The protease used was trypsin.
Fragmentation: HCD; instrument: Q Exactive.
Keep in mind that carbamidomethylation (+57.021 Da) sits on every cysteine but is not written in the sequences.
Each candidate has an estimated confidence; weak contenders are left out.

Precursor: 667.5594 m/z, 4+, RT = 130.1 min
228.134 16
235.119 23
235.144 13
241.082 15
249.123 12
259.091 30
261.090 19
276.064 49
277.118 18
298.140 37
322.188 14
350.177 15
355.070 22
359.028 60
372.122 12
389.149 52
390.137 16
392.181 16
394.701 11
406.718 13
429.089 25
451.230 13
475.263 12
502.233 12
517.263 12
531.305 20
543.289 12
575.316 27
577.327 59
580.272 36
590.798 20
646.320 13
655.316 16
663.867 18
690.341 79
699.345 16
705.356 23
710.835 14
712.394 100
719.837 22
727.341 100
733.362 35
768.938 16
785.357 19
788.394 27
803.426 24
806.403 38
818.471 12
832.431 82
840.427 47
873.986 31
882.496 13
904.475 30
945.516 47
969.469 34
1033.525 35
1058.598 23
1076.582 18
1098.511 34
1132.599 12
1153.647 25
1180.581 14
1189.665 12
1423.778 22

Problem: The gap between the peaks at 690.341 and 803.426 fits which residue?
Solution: A residue mass of 113.084, that of leucine or isoleucine (L/I), matches the observed gap of 113.085.

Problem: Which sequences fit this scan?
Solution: ALHEEFIEEMEEFETIN[+0.9840]GKNKE (prob. 0.98)

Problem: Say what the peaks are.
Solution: 575.316 is y5 | 690.341 is y6 | 803.426 is y7 | 904.475 is y8 | 1033.525 is y9 | 517.263 is y9^2+ | 1180.581 is y10 | 590.798 is y10^2+ | 655.316 is y11^2+ | 719.837 is y12^2+ | 785.357 is y13^2+ | 322.188 is b3 | 451.230 is b4 | 580.272 is b5 | 727.341 is b6 | 840.427 is b7 | 969.469 is b8 | 1098.511 is b9 | 710.835 is y12-H2O^2+ | 699.345 is a6

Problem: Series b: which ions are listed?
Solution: b3, b4, b5, b6, b7, b8 and b9.

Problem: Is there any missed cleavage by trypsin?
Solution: After K19 and K21; 2 in total.

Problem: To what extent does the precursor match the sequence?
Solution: By calculation the m/z is 667.5587, which means an error of +1.0 ppm.

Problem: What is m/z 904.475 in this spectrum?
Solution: Identity of m/z 904.475: y8 - the last 8 residues (TINGKNKE), charge 1+.